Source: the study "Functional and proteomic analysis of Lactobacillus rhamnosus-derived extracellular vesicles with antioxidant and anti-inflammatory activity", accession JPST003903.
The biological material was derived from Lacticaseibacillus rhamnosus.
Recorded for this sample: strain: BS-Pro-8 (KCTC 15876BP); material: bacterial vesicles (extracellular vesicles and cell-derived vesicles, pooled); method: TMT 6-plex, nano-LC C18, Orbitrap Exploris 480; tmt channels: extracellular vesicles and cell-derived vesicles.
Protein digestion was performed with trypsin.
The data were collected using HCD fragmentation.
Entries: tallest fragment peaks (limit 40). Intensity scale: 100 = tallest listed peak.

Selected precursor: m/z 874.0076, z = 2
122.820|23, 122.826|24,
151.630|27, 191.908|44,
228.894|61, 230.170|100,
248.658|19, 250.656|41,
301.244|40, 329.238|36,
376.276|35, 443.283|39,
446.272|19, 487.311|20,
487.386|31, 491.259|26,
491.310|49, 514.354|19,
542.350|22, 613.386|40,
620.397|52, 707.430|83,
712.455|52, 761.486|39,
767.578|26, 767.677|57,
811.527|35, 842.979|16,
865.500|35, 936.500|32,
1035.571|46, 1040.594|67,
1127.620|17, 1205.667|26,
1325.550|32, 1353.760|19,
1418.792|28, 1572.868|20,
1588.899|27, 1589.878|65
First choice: [+229.1629]-VNVAVVNDSPFK[+229.1629] [almost certain]
Modified residues: a TMT 6/10/11-plex tag on the N-terminus and a TMT 6/10/11-plex tag on K12
Molecular formula: C74[13C]8H133N17[15N]2O22
Monoisotopic mass: 1746.0082 Da
Mass error: -4.3 ppm
Share of listed intensity explained: 54%
Cleavages seen: 9 of 11
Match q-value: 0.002
Peptide ends: one end was not made by the enzyme
Fragment ions: 230.170 intact tag, 707.430 y4, 1040.594 b8, 620.397 y3, 712.455 b5, 1035.571 y7, 613.386 b4, 301.244 a1, 443.283 b2, 329.238 b1, 811.527 b6, 865.500 precursor-NH3++, 376.276 y1, 936.500 y6, 1418.792 y11, 1205.667 y9, 542.350 b3, 514.354 a3, 1127.620 b9